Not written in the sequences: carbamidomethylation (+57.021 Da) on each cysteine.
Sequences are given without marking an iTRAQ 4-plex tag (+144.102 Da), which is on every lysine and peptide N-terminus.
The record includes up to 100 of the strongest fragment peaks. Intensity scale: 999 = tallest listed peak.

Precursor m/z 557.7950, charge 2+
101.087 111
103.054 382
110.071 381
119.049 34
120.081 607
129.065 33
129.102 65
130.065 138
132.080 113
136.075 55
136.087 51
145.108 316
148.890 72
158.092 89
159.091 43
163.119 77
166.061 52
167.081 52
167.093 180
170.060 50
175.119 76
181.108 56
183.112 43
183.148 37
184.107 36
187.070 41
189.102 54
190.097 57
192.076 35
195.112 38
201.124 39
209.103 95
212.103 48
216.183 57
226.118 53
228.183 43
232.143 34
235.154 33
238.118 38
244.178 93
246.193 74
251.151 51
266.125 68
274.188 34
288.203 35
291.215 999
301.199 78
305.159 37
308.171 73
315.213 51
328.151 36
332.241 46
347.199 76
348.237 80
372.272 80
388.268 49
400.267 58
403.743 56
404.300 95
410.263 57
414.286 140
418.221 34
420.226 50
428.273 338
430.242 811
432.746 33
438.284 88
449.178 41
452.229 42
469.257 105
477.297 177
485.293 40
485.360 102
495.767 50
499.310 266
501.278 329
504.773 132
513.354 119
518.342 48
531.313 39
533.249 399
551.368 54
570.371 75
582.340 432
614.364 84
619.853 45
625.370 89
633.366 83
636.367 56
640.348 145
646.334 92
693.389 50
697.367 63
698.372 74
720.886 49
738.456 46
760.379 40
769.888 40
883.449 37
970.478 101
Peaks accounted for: y(1) +R = 175.119, y(3) +FF = 469.257, y(4) +I = 582.340, y(5) +D = 697.367, y(6) +W = 883.449, b(1) +S = 232.143, b(2) +W = 418.221, b(3) +D = 533.249, b(4) +I = 646.334, y(1)-NH3 = 158.092, y(2)-NH3 = 305.159, y(3)-NH3 = 452.229, imm. F = 120.081, imm. W = 159.091, cleaved tag = 145.108
Possible identities:
- SWDIFFR (confidence 0.99)
Mods: only the fixed ones
Elemental formula: C52[13C]3H75N12[15N]O12
Precursor mass error: +2.3 ppm
Explained intensity: 22%
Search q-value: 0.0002
Protein: 2-oxoglutarate dehydrogenase complex component E1 (OGDH, Q02218)
Protein positions: 75-81
Protein's organism: Homo sapiens
Neutral mass: 1113.575 Da

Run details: The material is from Homo sapiens. Experimental condition: material: brain vessel tissue; groups in itraq mix: control and three intracranial aneurysm subgroups (pooled). The protease used was trypsin. Instrument: LTQ Orbitrap, HCD.